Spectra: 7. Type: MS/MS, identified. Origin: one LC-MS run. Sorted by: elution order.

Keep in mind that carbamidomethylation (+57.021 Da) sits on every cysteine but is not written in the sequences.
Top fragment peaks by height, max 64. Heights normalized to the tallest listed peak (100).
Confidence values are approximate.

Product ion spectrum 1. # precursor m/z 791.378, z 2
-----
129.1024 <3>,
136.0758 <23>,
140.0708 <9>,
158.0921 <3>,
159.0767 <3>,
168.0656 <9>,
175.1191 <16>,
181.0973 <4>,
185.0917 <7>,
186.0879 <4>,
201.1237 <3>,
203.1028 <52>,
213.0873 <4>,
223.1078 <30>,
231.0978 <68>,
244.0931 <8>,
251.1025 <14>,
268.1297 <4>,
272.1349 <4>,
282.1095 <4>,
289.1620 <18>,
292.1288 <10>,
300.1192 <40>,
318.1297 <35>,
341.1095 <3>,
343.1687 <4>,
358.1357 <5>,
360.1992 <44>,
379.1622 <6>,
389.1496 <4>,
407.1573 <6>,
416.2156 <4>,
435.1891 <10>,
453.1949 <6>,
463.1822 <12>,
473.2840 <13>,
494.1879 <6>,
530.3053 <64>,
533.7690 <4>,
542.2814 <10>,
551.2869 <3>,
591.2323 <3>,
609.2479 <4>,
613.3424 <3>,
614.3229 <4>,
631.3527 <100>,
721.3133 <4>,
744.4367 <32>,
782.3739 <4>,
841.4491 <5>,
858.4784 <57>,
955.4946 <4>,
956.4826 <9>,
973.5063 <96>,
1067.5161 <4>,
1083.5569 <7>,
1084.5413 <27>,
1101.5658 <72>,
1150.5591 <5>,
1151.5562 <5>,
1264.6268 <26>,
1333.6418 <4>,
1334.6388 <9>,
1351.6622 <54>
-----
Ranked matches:
1. TESYQDNLTGLANR, probability 99%
Bond coverage: 12 of 13
Ions assigned: imm Y (136.0758); y1-NH3 (158.0921); int TG (159.0767); y1 (175.1191); int AN (186.0879); a2 (203.1028); b2-H2O (213.0873); int SY-CO (223.1078); b2 (231.0978); int QD (244.0931); int SY (251.1025); y2-NH3 (272.1349); y2 (289.1620); int YQ (292.1288); b3-H2O (300.1192); b3 (318.1297); y3-NH3 (343.1687); int QDN (358.1357); y3 (360.1992); int SYQ (379.1622); int YQD (407.1573); b4-H2O (463.1822); y4 (473.2840); int SYQD (494.1879); y5 (530.3053); y10-H2O++ (542.2814); y10++ (551.2869); b5 (609.2479); y6-H2O (613.3424); y6-NH3 (614.3229); y6 (631.3527); y7 (744.4367); precursor-H2O++ (782.3739); y8-NH3 (841.4491); y8 (858.4784); y9-H2O (955.4946); y9-NH3 (956.4826); y9 (973.5063); y10-H2O (1083.5569); y10-NH3 (1084.5413); y10 (1101.5658); y11 (1264.6268); y12-H2O (1333.6418); y12-NH3 (1334.6388); y12 (1351.6622)

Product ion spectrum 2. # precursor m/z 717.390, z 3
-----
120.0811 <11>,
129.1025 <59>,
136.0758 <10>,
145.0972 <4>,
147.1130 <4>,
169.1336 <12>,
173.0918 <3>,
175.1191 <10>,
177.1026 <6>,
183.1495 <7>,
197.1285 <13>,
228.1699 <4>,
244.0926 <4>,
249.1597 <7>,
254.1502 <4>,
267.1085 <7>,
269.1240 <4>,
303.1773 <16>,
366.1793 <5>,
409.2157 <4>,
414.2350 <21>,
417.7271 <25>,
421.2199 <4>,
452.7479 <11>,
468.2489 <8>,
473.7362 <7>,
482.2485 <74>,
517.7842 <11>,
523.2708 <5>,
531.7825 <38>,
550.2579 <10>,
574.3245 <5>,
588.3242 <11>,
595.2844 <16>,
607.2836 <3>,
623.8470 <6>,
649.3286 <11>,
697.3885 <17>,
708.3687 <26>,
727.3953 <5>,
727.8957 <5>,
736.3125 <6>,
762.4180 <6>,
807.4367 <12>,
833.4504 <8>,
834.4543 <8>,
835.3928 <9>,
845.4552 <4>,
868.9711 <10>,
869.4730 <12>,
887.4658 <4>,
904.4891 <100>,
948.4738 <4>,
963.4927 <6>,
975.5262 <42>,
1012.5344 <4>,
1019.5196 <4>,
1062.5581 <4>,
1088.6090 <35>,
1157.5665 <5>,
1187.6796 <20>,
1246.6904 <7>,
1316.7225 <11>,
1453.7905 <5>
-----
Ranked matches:
1. KVADPSVHEVLAPVIYEQR, probability 99%
Bond coverage: 13 of 18
Ions assigned: imm Y (136.0758); int PV-CO (169.1336); y1 (175.1191); int PV (197.1285); b2 (228.1699); int HE (267.1085); y2 (303.1773); int VHE (366.1793); b8-NH3++ (409.2157); b4 (414.2350); b8++ (417.7271); int PSVH (421.2199); y7++ (452.7479); b9-NH3++ (473.7362); b9++ (482.2485); b10-NH3++ (523.2708); b10++ (531.7825); b11++ (588.3242); y4 (595.2844); b12++ (623.8470); int PSVHEV (649.3286); b7 (697.3885); y5 (708.3687); y12++ (727.3953); y12++ isotope (727.8957); y6 (807.4367); b8 (834.4543); y15++ (868.9711); y15++ isotope (869.4730); y7-NH3 (887.4658); y7 (904.4891); b9 (963.4927); y8 (975.5262); b10 (1062.5581); y9 (1088.6090); y10 (1187.6796); b12 (1246.6904); y11 (1316.7225); y12 (1453.7905)

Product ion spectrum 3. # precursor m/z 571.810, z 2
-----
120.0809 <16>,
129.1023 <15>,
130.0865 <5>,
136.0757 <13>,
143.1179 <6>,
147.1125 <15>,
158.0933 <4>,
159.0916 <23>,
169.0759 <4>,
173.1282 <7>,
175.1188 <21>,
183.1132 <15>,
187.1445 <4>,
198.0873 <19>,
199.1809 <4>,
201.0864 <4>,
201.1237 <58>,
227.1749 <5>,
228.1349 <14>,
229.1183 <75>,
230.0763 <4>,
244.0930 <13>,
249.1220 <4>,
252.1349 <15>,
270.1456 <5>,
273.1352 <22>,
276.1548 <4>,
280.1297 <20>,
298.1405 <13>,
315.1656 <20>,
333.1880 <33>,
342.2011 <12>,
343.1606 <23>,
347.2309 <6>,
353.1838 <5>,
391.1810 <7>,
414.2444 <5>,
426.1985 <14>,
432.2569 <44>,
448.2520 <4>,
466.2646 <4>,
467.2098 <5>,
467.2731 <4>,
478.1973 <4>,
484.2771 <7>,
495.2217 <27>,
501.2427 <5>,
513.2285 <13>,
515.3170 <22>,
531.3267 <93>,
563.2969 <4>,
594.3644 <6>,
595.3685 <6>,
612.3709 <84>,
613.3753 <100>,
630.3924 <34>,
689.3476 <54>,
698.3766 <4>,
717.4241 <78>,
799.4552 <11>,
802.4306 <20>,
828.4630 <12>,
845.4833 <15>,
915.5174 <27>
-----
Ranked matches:
1. [Gln->pyro-Glu]-QSVQSVVVSAR, probability 99%
Bond coverage: 7 of 10
Ions assigned: y1-NH3 (158.0933); y1 (175.1188); int VQ (228.1349); a3 (270.1456); b3-H2O (280.1297); b3 (298.1405); int SVQ (315.1656); y3 (333.1880); y4-H2O (414.2444); b4 (426.1985); y4 (432.2569); b5-H2O (495.2217); b5 (513.2285); y5 (531.3267); precursor-NH3++ (563.2969); y6 (630.3924); y7 (717.4241); y8-NH3 (828.4630); y8 (845.4833)

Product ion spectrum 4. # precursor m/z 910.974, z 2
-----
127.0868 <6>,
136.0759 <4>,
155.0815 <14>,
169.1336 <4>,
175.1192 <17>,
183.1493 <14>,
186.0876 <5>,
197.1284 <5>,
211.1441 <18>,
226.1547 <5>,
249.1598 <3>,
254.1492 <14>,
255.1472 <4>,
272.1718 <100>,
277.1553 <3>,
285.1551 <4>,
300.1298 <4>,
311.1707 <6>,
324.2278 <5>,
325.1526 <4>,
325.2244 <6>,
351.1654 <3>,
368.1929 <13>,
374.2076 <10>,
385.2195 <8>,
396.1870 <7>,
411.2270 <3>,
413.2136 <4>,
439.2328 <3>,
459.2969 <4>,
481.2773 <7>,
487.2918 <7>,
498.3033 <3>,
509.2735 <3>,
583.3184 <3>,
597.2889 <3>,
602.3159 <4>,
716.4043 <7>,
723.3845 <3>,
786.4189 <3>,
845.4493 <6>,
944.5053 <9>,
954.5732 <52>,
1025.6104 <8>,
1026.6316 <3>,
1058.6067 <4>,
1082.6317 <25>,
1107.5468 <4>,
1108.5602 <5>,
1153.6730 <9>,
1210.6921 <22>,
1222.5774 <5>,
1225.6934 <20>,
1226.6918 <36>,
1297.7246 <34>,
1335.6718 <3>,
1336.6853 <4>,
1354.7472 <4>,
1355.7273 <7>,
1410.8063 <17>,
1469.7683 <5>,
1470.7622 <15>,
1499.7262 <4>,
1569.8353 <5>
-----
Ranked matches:
1. LPIYLDYSATTPVDPR, probability 90%
Bond coverage: 7 of 15
Ions assigned: imm Y (136.0759); y1 (175.1192); a2 (183.1493); b2 (211.1441); y2-NH3 (255.1472); y2 (272.1718); b3 (324.2278); int PIY (374.2076); a4 (459.2969); b4 (487.2918); y5 (583.3184); int PIYLD (602.3159); b12 (1335.6718); b12 isotope (1336.6853)

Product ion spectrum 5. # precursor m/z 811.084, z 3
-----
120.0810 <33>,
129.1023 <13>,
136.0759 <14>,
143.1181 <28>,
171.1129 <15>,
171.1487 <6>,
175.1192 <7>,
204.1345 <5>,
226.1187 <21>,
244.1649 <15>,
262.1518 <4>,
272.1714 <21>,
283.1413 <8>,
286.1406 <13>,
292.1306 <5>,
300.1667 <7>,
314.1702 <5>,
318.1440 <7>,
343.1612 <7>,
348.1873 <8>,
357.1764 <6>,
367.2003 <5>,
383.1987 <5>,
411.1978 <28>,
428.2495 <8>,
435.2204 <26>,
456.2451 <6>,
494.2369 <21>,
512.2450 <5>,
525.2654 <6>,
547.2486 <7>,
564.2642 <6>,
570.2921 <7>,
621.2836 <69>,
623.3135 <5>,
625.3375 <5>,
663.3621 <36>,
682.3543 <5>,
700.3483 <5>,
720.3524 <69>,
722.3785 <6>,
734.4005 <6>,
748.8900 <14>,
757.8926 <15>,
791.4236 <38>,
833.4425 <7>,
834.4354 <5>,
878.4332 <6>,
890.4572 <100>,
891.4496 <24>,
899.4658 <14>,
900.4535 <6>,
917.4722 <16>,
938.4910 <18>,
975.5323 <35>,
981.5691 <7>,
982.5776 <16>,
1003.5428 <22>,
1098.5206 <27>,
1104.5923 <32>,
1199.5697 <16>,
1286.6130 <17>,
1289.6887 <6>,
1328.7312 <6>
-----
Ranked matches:
1. AVDGINFSLPQGQTLGIVGESGSGK, probability 99%
Bond coverage: 16 of 24
Ions assigned: imm F (120.0810); y1-H2O (129.1023); a2 (143.1181); b2 (171.1129); y2 (204.1345); int PQ (226.1187); int PQG (283.1413); b3 (286.1406); b4 (343.1612); y4 (348.1873); int PQGQ (411.1978); a5 (428.2495); y5 (435.2204); b5 (456.2451); int PQGQT (512.2450); y6 (564.2642); b6 (570.2921); y7 (621.2836); y8 (720.3524); y16-H2O++ (748.8900); y16++ (757.8926); y9 (833.4425); y10 (890.4572); b9-H2O (899.4658); b9-NH3 (900.4535); b9 (917.4722); y11 (1003.5428); y12 (1104.5923)

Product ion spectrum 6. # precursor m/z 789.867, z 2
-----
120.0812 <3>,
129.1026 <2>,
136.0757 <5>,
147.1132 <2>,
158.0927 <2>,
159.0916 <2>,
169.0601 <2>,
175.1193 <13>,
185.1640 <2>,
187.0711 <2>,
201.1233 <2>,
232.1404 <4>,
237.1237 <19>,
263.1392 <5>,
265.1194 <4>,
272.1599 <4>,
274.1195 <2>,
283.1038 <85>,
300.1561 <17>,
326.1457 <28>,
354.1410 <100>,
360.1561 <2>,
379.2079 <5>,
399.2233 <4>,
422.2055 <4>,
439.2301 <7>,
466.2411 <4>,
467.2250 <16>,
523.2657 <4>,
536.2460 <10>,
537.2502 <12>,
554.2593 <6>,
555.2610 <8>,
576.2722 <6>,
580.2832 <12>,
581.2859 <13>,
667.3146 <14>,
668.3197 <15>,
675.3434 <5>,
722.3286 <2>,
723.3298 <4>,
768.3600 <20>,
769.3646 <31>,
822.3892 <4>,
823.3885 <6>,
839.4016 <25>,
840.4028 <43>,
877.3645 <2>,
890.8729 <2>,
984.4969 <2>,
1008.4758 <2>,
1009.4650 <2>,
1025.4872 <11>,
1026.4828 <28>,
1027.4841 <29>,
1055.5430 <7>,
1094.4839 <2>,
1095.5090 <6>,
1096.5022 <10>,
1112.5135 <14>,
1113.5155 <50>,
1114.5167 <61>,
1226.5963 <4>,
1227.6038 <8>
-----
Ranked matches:
1. [Gln->pyro-Glu]-QGNALSWATSGGSGFR, probability 99%
Bond coverage: 13 of 15
Ions assigned: imm F (120.0812); y1-NH3 (158.0927); imm W (159.0916); b2 (169.0601); y1 (175.1193); int LS (201.1233); int ALS (272.1599); int SW (274.1195); b3 (283.1038); a4 (326.1457); b4 (354.1410); y3 (379.2079); a5 (439.2301); y4 (466.2411); b5 (467.2250); y5 (523.2657); b6-H2O (536.2460); b6 (554.2593); y6 (580.2832); y7 (667.3146); b7-H2O (722.3286); y8 (768.3600); y9 (839.4016); y10 (1025.4872); y11 (1112.5135)

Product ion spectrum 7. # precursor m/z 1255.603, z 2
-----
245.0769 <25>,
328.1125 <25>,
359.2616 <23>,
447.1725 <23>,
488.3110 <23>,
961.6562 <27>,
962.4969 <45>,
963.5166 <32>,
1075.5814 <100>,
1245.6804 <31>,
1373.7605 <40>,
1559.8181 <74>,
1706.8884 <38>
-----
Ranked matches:
1. DETETDLFGEQAVLCGGTVELVK, probability 90%
Bond coverage: 9 of 22
Ions assigned: b2 (245.0769); b3-H2O (328.1125); y3 (359.2616); int TETD (447.1725); y4 (488.3110); y9 (962.4969); y10 (1075.5814); y12 (1245.6804); y13 (1373.7605); y15 (1559.8181); y16 (1706.8884)

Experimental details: The protease here was trypsin. Tandem mass spectra were obtained on Q Exactive Plus by means of HCD fragmentation.